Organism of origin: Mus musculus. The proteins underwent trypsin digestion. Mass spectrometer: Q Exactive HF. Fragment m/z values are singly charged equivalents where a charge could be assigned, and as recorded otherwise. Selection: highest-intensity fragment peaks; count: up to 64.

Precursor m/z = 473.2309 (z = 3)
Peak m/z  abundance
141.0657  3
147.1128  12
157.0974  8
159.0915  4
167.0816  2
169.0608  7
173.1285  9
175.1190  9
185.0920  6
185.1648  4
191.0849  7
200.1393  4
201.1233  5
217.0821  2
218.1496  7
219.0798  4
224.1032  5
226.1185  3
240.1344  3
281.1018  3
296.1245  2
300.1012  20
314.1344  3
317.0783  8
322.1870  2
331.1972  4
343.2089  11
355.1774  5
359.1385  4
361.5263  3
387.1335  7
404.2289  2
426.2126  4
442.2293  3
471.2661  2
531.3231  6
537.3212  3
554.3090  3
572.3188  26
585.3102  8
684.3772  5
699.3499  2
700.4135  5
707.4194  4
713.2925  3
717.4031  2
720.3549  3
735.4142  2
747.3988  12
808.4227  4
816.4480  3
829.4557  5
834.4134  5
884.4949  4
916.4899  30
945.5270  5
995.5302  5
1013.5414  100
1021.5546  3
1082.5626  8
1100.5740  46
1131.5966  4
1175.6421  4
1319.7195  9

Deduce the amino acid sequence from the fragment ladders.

The precursor's neutral mass is 1416.671 Da, given m/z 473.2309 and charge 3+.

y series | from C-terminus | start H2O + H+ (19.018):
y1 147.1128: +128.0950 = K
y2 218.1496: +71.0368 = A
y3 404.2289: +186.0793 = W
y5 572.3188: +168.0899 = perhaps A + P (order unknown)
y6 700.4135: +128.0947 = K
y7 829.4557: +129.0422 = E
y8 916.4899: +87.0342 = S
y9 1013.5414: +97.0515 = P
y10 1100.5740: +87.0326 = S
From the final y ion to the whole peptide (MH+): 317.10 = perhaps M + W (order unknown)

Sequence with mass gaps: <gap 317.10>SPSEK<gap 168.0899>WAK.

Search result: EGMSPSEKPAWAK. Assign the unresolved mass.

317.10: EGM, 317.105 by calculation
168.0899: PA, 168.090 by calculation
Its calculated mass is 1416.671 Da, and the precursor gives 1416.671.

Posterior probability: 99%
Fragment assignments: 147.11 [y1], 157.10 [int SP-CO], 159.09 [W immonium], 167.08 [int SP-H2O], 169.06 [b2-H2O], 185.09 [int SP], 191.08 [int MS-CO], 200.14 [y2-H2O], 201.12 [y2-NH3], 217.08 [int SE], 218.15 [y2], 219.08 [int MS], 296.12 [int PSE-H2O], 300.10 [b3-H2O], 314.13 [int PSE], 355.18 [int PAW], 387.13 [b4-H2O], 404.23 [y3], 426.21 [int PAWA], 442.23 [int PSEK], 572.32 [y5], 700.41 [y6], 829.46 [y7], 916.49 [y8], 995.53 [y9-H2O], 1013.54 [y9], 1082.56 [y10-H2O], 1100.57 [y10]